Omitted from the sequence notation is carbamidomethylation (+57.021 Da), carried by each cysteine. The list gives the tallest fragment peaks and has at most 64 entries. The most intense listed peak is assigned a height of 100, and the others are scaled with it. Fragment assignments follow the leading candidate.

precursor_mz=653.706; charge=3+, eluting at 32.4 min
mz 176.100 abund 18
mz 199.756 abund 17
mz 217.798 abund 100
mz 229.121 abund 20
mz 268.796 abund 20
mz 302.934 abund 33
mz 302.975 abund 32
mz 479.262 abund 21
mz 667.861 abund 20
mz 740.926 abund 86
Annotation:
ion	m/z
b2+	229.121
b4+	479.262
y13++	740.926
Best candidate: IDHLSIEKLLIDSVHAR (0.60) / other (0.40)

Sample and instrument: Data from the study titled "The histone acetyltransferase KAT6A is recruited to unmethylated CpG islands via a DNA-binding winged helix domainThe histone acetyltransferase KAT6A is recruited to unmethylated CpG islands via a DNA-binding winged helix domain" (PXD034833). Source organism: Homo sapiens. Sample details: strain: HEK293; material: cells; extract: FLAG immunoprecipitation. Cleavage enzyme: trypsin. The instrument was Q Exactive HF, and the fragmentation method was HCD.